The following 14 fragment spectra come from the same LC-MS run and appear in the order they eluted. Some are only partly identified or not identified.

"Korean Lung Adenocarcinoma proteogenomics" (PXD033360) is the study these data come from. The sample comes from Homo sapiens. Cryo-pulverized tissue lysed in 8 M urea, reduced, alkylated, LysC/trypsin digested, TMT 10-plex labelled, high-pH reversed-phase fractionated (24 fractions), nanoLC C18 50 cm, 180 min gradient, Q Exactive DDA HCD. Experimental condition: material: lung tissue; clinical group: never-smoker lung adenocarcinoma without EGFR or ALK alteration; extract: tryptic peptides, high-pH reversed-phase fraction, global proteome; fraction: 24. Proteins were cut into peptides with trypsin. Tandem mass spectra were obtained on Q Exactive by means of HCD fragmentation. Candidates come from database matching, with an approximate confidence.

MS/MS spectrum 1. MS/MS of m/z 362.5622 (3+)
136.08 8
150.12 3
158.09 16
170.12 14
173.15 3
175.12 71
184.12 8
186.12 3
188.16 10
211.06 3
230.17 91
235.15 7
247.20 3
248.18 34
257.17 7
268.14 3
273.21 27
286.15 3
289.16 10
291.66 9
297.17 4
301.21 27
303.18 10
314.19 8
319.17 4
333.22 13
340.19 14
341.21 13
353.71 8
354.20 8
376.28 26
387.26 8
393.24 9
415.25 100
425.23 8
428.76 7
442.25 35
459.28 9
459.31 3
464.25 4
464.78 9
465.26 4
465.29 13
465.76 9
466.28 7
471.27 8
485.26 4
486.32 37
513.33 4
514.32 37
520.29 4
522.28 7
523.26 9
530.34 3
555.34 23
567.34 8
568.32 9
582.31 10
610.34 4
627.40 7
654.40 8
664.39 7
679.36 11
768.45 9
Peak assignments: 158.09 = y1-NH3, 175.12 = y1, 230.17 = intact tag, 273.21 = a1, 301.21 = b1, 314.19 = y2-NH3, 387.26 = a2, 393.24 = y6(2+), 415.25 = b2, 442.25 = y3-NH3, 459.28 = y3, 486.32 = a3, 514.32 = b3, 555.34 = y4-NH3, 627.40 = b4, 654.40 = y5-NH3, 768.45 = y6-NH3
Likeliest peptide: (tmt)-ANVIQRR (0.75)
Observed mass: 1084.665 Da

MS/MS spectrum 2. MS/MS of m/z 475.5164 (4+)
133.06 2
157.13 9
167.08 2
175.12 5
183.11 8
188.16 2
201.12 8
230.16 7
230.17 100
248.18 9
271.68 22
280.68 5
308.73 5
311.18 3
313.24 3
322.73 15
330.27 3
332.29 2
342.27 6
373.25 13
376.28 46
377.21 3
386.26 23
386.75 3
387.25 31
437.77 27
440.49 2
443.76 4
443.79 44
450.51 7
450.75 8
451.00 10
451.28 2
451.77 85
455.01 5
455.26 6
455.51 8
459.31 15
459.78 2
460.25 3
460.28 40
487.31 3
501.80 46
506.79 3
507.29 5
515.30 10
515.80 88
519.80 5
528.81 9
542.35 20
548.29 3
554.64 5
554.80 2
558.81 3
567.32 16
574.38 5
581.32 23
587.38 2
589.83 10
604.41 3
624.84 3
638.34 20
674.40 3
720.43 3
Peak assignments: 230.17 = intact tag, 322.73 = b2(2+), 376.28 = y1, 387.25 = b3(2+), 451.77 = b4(2+), 459.31 = y2-CH4SO, 506.79 = b5-H2O(2+), 507.29 = b5-NH3(2+), 515.80 = b5(2+), 581.32 = b6(2+), 638.34 = b7(2+), 674.40 = y4-CH4SO
Likeliest peptide: (tmt)-GK(tmt)EEQMNTM(ox)K(tmt) (0.40)
Observed mass: 1898.036 Da

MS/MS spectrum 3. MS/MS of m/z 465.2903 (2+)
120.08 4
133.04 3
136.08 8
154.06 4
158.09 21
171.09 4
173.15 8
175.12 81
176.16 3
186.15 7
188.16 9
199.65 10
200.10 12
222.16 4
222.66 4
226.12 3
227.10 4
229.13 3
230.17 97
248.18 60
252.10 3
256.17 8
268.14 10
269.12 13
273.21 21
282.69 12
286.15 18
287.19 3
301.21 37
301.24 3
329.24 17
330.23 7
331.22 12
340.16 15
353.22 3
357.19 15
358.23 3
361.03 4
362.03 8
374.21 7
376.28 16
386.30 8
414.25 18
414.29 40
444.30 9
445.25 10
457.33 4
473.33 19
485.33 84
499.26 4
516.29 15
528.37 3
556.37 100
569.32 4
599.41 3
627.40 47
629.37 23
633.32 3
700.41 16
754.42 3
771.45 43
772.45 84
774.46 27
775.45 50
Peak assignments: 158.09 = y1-NH3, 175.12 = y1, 200.10 = internal AQ, 230.17 = intact tag, 256.17 = internal LAA, 273.21 = a1, 286.15 = y2-NH3, 301.21 = b1, 357.19 = y3-NH3, 374.21 = y3, 386.30 = a2, 414.29 = b2, 445.25 = y4, 457.33 = a3, 485.33 = b3, 499.26 = y5-NH3, 516.29 = y5, 528.37 = a4, 556.37 = b4, 599.41 = a5, 627.40 = b5, 629.37 = y6
Likeliest peptide: (tmt)-ALAAAQR (0.95)
Molecular formula: C37[13C]4H73N12[15N]O11 | Precursor error: +0.4 ppm | Bonds covered: 6 of 6 | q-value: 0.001 | Observed mass: 928.566 Da

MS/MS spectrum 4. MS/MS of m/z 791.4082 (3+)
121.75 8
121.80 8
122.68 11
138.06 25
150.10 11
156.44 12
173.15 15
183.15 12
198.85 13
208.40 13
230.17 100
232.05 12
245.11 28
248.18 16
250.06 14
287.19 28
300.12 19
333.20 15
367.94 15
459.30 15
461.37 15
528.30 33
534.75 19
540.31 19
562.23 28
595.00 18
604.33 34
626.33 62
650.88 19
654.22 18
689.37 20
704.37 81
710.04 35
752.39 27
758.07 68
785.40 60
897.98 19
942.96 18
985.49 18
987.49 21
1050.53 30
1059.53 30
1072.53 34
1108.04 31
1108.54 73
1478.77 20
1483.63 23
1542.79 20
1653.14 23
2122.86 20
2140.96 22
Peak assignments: -
Likeliest peptide: unidentified
Observed mass: 2371.203 Da

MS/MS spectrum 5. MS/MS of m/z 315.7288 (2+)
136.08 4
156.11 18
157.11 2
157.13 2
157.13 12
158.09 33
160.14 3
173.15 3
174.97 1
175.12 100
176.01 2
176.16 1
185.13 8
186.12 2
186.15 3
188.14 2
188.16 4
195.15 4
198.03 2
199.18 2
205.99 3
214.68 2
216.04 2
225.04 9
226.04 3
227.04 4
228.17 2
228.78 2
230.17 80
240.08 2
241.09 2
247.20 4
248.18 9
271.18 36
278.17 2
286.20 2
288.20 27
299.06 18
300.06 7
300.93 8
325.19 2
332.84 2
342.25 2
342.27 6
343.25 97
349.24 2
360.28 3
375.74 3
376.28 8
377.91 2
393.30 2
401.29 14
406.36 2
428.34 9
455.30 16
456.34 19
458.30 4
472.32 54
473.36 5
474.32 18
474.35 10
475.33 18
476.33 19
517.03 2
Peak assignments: -
Likeliest peptide: no confident match
Observed mass: 629.443 Da

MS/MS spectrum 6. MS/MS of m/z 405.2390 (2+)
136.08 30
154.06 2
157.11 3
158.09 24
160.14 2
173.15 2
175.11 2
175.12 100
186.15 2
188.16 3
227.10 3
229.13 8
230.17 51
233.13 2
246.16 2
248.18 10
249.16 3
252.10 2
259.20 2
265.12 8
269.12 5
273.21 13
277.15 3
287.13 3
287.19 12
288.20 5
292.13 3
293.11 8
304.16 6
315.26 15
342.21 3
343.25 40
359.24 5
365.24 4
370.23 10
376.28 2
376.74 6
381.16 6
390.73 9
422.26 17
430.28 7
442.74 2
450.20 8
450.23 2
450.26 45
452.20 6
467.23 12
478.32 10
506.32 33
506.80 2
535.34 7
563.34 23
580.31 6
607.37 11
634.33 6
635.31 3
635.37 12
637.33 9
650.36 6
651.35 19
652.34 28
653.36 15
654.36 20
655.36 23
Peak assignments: -
Likeliest peptide: no peptide assigned
Observed mass: 808.463 Da

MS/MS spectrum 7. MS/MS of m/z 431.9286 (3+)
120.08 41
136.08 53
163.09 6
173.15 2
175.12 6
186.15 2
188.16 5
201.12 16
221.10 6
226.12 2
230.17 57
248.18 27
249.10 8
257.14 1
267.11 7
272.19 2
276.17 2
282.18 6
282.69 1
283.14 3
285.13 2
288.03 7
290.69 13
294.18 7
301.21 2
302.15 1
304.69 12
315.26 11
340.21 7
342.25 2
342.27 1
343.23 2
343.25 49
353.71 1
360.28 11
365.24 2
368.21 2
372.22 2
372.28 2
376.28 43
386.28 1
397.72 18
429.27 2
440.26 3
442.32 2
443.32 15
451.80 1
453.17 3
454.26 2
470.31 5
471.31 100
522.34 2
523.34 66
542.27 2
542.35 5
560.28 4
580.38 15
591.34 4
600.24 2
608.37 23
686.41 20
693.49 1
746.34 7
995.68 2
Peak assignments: 120.08 = F immonium, 136.08 = Y immonium, 230.17 = intact tag, 301.21 = b1, 304.69 = b4(2+), 376.28 = y1, 443.32 = a3, 471.31 = b3, 523.34 = y2, 580.38 = a4, 608.37 = b4, 686.41 = y3
Likeliest peptide: (tmt)-AGLHYFK(tmt) (0.60)
Observed mass: 1292.764 Da

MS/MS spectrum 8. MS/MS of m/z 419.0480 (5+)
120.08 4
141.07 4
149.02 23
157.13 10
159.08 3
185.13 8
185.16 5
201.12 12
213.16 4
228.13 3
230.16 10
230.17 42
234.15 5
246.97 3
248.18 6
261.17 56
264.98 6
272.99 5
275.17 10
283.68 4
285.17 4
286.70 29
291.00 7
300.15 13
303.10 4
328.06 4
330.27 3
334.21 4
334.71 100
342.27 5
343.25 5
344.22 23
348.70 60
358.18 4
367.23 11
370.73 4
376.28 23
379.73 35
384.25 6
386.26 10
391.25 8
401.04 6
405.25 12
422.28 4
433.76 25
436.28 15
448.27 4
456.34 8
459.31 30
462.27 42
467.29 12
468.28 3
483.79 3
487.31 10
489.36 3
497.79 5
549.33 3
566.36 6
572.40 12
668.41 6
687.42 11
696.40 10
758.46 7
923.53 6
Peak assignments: -
Likeliest peptide: not identified
Observed mass: 2090.204 Da

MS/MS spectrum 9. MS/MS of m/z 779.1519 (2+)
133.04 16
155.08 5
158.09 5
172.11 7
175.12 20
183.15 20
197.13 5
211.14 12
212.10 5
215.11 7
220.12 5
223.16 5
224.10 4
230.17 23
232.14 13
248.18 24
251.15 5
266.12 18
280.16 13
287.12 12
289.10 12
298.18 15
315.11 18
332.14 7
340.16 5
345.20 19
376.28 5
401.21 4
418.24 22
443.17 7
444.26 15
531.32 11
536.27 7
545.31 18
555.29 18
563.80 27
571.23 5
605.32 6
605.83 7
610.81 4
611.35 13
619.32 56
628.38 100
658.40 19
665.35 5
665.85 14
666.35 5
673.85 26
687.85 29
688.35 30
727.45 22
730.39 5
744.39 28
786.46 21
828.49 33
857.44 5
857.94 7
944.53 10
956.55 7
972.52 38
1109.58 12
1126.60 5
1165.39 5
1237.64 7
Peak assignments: -
Likeliest peptide: no confident match
Observed mass: 1556.289 Da

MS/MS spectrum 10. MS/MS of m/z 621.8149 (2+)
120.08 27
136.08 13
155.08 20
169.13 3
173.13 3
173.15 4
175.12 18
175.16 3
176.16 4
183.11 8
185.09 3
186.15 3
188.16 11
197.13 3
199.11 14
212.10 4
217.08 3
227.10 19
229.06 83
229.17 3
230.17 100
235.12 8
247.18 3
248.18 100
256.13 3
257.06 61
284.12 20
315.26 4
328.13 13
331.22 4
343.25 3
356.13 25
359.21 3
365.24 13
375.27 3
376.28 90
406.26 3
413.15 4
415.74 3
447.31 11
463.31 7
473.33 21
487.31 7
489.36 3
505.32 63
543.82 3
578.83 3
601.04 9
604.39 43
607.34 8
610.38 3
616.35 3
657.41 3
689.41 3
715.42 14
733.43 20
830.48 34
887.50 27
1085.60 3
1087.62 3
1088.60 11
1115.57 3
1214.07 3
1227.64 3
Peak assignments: -
Likeliest peptide: unassigned
Observed mass: 1241.615 Da

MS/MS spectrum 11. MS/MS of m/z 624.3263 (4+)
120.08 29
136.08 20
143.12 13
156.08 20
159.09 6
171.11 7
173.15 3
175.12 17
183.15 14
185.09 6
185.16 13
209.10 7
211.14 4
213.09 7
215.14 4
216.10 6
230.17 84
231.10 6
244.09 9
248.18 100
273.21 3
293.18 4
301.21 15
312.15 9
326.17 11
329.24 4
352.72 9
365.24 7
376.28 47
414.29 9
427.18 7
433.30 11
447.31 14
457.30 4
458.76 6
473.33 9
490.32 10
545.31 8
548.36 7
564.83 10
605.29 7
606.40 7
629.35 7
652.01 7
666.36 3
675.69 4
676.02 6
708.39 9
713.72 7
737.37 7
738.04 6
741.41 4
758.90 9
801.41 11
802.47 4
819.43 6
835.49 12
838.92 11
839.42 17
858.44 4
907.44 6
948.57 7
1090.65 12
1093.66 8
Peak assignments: -
Likeliest peptide: no reliable match
Observed mass: 2493.276 Da

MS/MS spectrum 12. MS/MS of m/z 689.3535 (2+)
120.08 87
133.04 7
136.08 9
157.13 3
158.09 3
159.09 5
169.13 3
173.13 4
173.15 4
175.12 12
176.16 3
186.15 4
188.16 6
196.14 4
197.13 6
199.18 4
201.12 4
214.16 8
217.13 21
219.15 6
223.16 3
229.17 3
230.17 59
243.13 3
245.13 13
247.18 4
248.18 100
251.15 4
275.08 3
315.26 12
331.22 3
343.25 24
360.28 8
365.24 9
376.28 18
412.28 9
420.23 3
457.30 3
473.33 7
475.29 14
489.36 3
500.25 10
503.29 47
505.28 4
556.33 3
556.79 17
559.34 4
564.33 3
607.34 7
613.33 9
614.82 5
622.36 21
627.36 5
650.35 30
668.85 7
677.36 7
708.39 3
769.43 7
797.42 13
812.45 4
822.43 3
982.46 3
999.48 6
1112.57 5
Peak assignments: -
Likeliest peptide: unassigned
Observed mass: 1376.692 Da

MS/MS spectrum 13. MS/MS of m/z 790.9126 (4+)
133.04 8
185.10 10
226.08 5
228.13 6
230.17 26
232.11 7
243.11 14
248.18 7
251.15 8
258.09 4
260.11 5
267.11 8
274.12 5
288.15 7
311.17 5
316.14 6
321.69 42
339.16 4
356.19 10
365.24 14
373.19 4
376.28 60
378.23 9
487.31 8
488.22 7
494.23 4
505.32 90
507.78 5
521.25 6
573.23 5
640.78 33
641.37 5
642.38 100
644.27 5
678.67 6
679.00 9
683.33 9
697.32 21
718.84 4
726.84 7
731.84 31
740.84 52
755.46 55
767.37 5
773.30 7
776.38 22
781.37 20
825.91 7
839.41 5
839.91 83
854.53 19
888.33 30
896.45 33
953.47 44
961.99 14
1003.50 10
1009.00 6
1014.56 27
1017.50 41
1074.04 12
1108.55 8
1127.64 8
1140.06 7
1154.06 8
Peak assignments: -
Likeliest peptide: none found
Observed mass: 3159.621 Da

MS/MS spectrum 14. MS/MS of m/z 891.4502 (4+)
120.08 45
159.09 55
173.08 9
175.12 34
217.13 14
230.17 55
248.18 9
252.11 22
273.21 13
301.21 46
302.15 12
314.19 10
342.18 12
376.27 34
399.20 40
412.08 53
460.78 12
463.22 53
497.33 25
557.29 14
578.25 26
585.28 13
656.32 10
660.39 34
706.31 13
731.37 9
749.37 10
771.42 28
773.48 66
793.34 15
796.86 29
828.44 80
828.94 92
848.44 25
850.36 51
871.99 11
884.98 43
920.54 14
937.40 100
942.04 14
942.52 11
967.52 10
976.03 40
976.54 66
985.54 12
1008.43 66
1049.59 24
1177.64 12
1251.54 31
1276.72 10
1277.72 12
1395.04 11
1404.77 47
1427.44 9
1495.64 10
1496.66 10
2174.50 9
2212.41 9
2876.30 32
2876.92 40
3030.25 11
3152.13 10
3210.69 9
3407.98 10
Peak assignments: -
Likeliest peptide: none found
Observed mass: 3561.772 Da